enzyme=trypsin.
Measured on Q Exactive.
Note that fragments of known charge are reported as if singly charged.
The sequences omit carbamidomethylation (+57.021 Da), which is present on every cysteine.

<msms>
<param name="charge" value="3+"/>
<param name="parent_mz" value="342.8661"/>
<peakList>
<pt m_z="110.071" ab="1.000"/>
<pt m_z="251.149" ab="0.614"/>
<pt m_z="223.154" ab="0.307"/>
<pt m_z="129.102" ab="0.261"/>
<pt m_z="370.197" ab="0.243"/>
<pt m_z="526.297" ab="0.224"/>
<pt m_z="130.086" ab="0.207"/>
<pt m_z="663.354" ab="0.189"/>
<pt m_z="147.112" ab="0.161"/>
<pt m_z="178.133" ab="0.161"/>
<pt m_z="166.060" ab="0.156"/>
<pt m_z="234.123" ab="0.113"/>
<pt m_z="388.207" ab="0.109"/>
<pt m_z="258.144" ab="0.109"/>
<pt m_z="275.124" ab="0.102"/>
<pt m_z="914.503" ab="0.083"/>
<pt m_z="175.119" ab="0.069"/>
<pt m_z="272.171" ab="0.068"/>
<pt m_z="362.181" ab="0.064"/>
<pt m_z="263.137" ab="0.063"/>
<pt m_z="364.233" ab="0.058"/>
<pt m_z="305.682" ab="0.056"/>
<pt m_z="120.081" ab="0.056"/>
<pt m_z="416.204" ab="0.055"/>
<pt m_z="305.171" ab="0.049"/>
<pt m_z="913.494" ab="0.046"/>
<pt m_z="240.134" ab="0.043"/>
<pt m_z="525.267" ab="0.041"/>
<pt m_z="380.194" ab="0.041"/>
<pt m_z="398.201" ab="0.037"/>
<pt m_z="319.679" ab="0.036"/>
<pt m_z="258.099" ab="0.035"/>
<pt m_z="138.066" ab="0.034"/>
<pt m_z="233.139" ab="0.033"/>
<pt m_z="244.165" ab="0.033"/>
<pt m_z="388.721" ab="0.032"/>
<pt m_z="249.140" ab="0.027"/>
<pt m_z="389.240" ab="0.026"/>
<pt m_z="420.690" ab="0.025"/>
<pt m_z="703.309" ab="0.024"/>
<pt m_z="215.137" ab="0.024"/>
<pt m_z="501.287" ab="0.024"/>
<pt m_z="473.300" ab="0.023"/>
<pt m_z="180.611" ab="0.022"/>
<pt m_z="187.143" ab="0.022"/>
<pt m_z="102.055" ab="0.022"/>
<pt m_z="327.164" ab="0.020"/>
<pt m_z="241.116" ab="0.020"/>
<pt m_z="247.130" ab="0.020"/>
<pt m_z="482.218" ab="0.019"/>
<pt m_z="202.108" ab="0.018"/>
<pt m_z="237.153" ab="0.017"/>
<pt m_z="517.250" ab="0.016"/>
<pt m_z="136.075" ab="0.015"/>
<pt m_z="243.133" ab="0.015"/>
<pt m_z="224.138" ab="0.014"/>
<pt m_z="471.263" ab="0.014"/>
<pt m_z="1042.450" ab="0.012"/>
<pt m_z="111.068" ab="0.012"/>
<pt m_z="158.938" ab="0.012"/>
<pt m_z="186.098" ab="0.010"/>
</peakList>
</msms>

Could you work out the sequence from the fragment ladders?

For precursor m/z 342.8661 and charge 3+: neutral mass 1025.576 Da.

The y series goes from the C-terminus, and its starting value is water plus a proton (19.018):
y1 147.112: +128.094 = K
y3 389.240: +242.128 = a gap that fits E + L/I, or K + N (order open)
y4 526.297: +137.057 = H
y5 663.354: +137.057 = H
y7 913.494: +250.140 = a gap that fits H + L/I (order open)
From the last y ion to the intact peptide (MH+): 113.09 = L/I

From a start of one proton (1.007), the b ions read from the N-terminal end:
b2 251.149: +250.142 = a gap that fits H + L/I (order open)
b3 364.233: +113.084 = L/I
b4 501.287: +137.054 = H

The complement of y 913.494 lies 137.05 from b 251.149: H

From these steps alone: LHLHH[242.128 Da]K. I and L are not distinguished.

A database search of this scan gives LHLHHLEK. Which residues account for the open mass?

242.128 Da is LE, whose residues add up to 242.127.
The peptide's calculated mass is 1025.577 Da.

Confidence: confident
Annotated peaks: 147.11 = y1 +K, 389.24 = y3 +LE, 526.30 = y4 +H, 663.35 = y5 +H, 388.72 = y6 2+ +L, 913.49 = y7 +H, 305.17 = y7 3+, 251.15 = b2 +LH, 364.23 = b3 +L, 501.29 = b4 +H, 319.68 = b5 2+ +H, 129.10 = y1-H2O, 130.09 = y1-NH3, 258.14 = y2-H2O, 233.14 = b2-H2O, 223.15 = a2, 473.30 = a4, 215.14 = int(LE-CO), 243.13 = int(LE), 247.13 = int(HH-CO), 275.12 = int(HH), 362.18 = int(HLE-H2O), 380.19 = int(HLE), 388.21 = int(HLH), 517.25 = int(HHLE), 525.27 = int(HLHH), 102.06 = imm(E), 110.07 = imm(H)